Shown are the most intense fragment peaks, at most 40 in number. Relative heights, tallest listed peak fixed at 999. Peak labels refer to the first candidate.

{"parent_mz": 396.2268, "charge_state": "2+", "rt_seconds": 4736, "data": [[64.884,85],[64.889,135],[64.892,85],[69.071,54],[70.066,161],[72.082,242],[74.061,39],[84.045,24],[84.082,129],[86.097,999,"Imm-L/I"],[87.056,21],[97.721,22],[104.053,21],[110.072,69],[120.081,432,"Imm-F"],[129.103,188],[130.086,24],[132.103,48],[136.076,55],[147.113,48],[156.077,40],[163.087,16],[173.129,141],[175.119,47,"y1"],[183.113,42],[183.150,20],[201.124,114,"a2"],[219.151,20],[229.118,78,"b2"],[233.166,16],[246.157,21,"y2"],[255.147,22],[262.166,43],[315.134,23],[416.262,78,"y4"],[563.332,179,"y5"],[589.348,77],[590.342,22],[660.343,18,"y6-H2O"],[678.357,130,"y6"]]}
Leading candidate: IDFGLAR (confidence 0.60) or LDFGLAR (confidence 0.35)
Measured neutral mass: 790.439 Da

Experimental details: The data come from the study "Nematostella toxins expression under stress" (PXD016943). The sample under study is from Nematostella vectensis. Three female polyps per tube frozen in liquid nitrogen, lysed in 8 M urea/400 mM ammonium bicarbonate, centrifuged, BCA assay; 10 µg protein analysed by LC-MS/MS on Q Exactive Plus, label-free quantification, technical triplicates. The peptides come from proteins digested with trypsin. Fragment ions were generated by HCD.